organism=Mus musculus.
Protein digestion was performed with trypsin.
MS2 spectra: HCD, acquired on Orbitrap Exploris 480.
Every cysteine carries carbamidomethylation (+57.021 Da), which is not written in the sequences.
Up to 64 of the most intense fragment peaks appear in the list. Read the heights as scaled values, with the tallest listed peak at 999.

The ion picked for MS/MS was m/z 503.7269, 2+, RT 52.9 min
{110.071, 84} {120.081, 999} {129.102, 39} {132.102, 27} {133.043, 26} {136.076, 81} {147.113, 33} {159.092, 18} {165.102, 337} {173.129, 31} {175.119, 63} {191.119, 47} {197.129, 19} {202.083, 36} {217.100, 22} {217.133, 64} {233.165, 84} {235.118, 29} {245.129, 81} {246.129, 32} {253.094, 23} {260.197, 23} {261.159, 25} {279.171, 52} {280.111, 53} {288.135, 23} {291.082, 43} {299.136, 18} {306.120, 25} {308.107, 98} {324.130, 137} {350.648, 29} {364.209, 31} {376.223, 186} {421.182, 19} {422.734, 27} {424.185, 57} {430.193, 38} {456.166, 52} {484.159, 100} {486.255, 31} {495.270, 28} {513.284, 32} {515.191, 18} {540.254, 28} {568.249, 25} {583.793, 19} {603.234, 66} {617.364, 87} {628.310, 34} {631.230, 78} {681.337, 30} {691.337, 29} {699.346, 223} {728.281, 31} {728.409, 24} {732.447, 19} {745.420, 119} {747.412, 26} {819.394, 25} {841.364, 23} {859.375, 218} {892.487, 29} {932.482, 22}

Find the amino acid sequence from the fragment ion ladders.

Taking the precursor at m/z 503.7269 with its charge of 2+, we get a neutral mass of 1005.439 Da.

In the y series, reading runs from the C-terminus and begins at water plus a proton (19.018):
y1 132.102: +113.084 = L/I
y2 279.171: +147.069 = F
y3 376.223: +97.052 = P
y4 513.284: +137.061 = H
y5 628.310: +115.026 = D
y6 699.346: +71.036 = A
y7 859.375: +160.029 = C(+57.02)
Intact peptide (MH+) less the final y ion: 147.07 = F

b series (read from the N-terminus; start 1.007, a proton):
b2 308.107: +307.100 = tentatively C(+57.02) + F, order unknown
b 631.230: +323.123 = tentatively H + W, order unknown
b 728.281: +97.051 = P
From the end of the b ladder to the whole peptide (MH+, less water): 260.15 = tentatively F + L/I, order unknown

Matched peptide: FCADHPFL. Calculated mass: 1005.438 Da. The mass differences alone cannot distinguish L from I.

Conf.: 0.95
Explained peaks: imm. H = 110.07, imm. F = 120.08, y1 = 132.10, imm. C(cam) = 133.04, internal PF-CO = 217.13, internal HP = 235.12, internal PF = 245.13, internal DH = 253.09, y2-H2O = 261.16, y2 = 279.17, a2 = 280.11, b2 = 308.11, internal ADH = 324.13, y3 = 376.22, internal ADHP = 421.18, y7^2 = 430.19, internal CADH = 484.16, y4-H2O = 495.27, y4 = 513.28, a5 = 603.23, y5 = 628.31, b5 = 631.23, y6-H2O = 681.34, y6 = 699.35, b6 = 728.28, y7-H2O = 841.36, y7 = 859.38